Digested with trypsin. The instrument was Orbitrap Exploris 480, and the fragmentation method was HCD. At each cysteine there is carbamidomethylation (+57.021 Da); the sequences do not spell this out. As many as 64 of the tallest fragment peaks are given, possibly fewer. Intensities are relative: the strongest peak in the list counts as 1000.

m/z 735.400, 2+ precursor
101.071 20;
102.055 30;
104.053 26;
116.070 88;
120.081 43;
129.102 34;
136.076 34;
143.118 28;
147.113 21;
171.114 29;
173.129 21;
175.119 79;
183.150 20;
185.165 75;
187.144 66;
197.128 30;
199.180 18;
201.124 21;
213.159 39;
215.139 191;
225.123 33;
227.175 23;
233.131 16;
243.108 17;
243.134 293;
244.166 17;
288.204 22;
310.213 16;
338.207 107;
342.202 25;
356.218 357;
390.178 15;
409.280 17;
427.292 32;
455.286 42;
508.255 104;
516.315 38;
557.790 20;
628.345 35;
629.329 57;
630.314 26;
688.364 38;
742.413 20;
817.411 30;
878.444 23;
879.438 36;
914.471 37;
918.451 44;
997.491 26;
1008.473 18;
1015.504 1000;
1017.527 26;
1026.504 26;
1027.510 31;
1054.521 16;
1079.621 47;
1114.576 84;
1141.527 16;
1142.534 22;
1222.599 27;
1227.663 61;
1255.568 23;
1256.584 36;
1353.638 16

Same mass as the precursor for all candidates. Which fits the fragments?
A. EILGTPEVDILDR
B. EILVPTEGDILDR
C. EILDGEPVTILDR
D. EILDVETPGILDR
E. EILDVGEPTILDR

Which one? B, EILVPTEGDILDR. Matched b and y ions by option: 7 for A, 13 for B, 7 for C, 7 for D and 7 for E.

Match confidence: very high
What each peak is: 1015.504 -> y9, 356.218 -> b3, 243.134 -> b2, 215.139 -> a2, 338.207 -> b3-H2O, 508.255 -> y9²⁺, 1114.576 -> y10, 175.119 -> y1, 185.165 -> int LV-CO, 1227.663 -> y11, 918.451 -> y8, 455.286 -> b4, 213.159 -> int LV, 516.315 -> y4, 688.364 -> y6, 225.123 -> b2-H2O, 427.292 -> a4, 817.411 -> y7, 197.128 -> int VP, 102.055 -> a1, 997.491 -> y9-H2O, 342.202 -> int DIL, 227.175 -> int IL, 557.790 -> y10²⁺, 199.180 -> int IL-CO, 310.213 -> int LVP